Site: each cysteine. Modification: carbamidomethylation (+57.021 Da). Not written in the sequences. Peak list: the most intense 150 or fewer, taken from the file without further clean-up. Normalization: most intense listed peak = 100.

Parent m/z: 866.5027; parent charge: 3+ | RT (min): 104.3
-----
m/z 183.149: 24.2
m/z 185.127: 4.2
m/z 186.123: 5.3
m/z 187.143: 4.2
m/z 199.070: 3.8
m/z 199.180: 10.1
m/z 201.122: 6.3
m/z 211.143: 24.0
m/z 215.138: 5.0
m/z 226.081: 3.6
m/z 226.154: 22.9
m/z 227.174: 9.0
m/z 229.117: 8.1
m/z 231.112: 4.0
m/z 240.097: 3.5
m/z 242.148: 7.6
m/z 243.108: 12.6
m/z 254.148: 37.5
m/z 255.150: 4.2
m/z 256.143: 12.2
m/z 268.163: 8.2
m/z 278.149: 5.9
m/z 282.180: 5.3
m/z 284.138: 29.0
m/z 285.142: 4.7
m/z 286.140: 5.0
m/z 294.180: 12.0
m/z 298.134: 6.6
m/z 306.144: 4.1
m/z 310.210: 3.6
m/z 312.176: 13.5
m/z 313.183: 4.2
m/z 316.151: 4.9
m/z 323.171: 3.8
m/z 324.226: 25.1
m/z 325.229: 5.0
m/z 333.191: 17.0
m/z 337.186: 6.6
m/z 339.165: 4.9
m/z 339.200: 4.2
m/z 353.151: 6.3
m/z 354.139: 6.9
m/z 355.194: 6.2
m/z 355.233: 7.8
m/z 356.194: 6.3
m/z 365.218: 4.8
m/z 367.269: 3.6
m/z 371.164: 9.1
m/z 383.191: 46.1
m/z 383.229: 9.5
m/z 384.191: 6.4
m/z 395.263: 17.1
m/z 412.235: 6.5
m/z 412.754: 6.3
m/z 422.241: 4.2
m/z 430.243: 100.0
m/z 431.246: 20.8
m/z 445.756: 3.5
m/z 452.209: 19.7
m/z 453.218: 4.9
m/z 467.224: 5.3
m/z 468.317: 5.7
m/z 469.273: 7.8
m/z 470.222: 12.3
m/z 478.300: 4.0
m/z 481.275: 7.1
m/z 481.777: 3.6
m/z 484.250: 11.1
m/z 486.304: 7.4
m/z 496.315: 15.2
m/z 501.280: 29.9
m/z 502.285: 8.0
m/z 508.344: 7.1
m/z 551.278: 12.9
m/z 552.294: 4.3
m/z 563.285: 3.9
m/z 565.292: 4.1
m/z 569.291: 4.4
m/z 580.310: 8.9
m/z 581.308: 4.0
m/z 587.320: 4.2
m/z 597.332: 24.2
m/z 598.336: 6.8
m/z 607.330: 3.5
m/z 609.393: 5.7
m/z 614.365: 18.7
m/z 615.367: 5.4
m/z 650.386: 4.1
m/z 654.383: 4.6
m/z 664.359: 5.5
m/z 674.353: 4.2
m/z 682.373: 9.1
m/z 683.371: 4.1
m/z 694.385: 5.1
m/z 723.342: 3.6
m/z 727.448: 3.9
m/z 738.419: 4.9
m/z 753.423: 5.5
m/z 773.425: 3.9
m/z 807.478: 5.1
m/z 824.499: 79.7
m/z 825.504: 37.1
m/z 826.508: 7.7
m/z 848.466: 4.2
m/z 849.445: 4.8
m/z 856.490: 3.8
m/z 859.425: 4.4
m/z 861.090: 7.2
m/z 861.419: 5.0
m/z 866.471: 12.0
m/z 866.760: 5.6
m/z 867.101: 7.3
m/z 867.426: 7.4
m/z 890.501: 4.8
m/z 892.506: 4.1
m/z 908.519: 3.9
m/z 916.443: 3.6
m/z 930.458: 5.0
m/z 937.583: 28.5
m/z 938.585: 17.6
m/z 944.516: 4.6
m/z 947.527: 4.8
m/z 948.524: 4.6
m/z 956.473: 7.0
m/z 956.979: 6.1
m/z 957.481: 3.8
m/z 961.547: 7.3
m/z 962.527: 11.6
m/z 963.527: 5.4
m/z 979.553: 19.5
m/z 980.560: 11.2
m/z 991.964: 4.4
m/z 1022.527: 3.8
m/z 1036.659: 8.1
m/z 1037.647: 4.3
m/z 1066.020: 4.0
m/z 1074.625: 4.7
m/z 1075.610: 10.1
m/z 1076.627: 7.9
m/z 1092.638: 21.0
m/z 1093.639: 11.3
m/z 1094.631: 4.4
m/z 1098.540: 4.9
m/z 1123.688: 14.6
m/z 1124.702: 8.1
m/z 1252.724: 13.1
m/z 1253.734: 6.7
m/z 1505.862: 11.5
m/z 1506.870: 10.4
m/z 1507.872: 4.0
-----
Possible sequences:
* ILQNQPLTALPGVESVLPILAPWK - 99%
Chemical formula: C123H201N29O32
Mass error: -5.0 ppm
Explained intensity: 69%
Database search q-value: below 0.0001
Observed mass: 2596.486 Da
Ions assigned: 333.191 (y2 +WK); 430.243 (y3 +P); 501.280 (y4 +A); 614.365 (y5 +L); 727.448 (y6 +I); 824.499 (y7 +P); 412.754 (y7(2+)); 937.583 (y8 +L); 1036.659 (y9 +V); 1123.688 (y10 +S); 1252.724 (y11 +E); 1505.862 (y14 +PGV); 227.174 (b2 +IL); 355.233 (b3 +Q); 469.273 (b4 +N); 597.332 (b5 +Q); 694.385 (b6 +P); 908.519 (b8 +LT); 979.553 (b9 +A); 1092.638 (b10 +L); 412.235 (y3-H2O); 484.250 (y4-NH3); 580.310 (b5-NH3); 890.501 (b8-H2O); 961.547 (b9-H2O); 962.527 (b9-NH3); 1074.625 (b10-H2O); 1075.610 (b10-NH3); 199.180 (a2); 183.149 (int(PL-CO)); 185.127 (int(AL)); 187.143 (int(LT-CO)); 201.122 (int(VE-CO)); 211.143 (int(PL)); 215.138 (int(LT)); 229.117 (int(VE)); 242.148 (int(LQ)); 243.108 (int(QN)); 254.148 (int(PGV)); 256.143 (int(PW-CO)); 268.163 (int(LPG)); 282.180 (int(ALP)); 284.138 (int(PW)); 286.140 (int(GVE)); 310.210 (int(VLP)); 316.151 (int(VES)); 324.226 (int(LPI)); 339.200 (int(QPL)); 356.194 (int(LQN)); 371.164 (int(QNQ)); 383.191 (int(PGVE)); 383.229 (int(PLTA)); 395.263 (int(PILA)); 470.222 (int(PGVES)); 569.291 (int(PGVESV)); 255.150 (int(PGV) iso1); 285.142 (int(PW) iso1); 325.229 (int(LPI) iso1); 384.191 (int(PGVE) iso1); 431.246 (y3 iso1); 502.285 (y4 iso1); 581.308 (b5-NH3 iso1); 598.336 (b5 iso1); 615.367 (y5 iso1); 825.504 (y7 iso1); 826.508 (y7 iso2); 938.585 (y8 iso1); 963.527 (b9-NH3 iso1); 980.560 (b9 iso1); 1093.639 (b10 iso1); 1253.734 (y11 iso1); 1506.870 (y14 iso1); 1507.872 (y14 iso2)

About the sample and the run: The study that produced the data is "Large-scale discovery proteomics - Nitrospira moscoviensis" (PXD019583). Biological source: Nitrospira moscoviensis. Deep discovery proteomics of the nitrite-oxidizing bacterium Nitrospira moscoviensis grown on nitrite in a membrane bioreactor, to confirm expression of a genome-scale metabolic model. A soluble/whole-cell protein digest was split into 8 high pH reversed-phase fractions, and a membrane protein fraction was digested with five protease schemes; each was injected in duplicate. Sample conditions: run type: fraction series; strain: M-1; genome: NZ_CP011801.1; material: cells; medium: NOB mineral salts medium with nitrite; setting: membrane bioreactor, steady state; extract: soluble protein fraction, high pH reversed-phase fractionated; fraction: high pH fraction 8. Digestion enzyme: trypsin. The mass spectrometer was Q Exactive.